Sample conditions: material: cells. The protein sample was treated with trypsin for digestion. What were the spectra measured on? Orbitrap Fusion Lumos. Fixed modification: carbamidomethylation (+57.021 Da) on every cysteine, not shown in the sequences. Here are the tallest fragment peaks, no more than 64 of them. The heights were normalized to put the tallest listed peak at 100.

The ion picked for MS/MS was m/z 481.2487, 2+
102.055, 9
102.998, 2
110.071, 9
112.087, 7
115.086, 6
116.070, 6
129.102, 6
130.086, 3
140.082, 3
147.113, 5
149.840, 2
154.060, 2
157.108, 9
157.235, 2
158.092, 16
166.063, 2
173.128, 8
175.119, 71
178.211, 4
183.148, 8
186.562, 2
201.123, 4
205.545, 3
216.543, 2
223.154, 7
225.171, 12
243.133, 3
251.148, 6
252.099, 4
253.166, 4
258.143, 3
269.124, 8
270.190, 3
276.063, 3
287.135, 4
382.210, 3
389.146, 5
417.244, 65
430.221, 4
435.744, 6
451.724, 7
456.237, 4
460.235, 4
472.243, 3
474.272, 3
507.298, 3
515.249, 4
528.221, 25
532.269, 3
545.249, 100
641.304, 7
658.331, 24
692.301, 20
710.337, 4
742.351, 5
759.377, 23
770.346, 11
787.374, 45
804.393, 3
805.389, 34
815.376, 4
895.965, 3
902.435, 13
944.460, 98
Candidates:
1. RLCDLER [99%]
Backbone bonds with an ion: 6 of 6 | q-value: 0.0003 | Neutral mass: 960.483 Da | Order not shown by the fragments: none
Fragment matches:
102.055,Imm-E
112.087,Imm-R-NH3
157.108,y1-H2O
158.092,y1-NH3
175.119,y1
243.133,internal LE
253.166,b2-NH3
270.190,b2
276.063,internal CD
287.135,y2-NH3
389.146,internal LCD
417.244,y3
430.221,b3
472.243,precursor-H2O^2
515.249,y4-NH3
528.221,b4-NH3
532.269,y4
545.249,b4
641.304,b5-NH3
658.331,b5
692.301,y5
759.377,a6
770.346,b6-NH3
787.374,b6
805.389,y6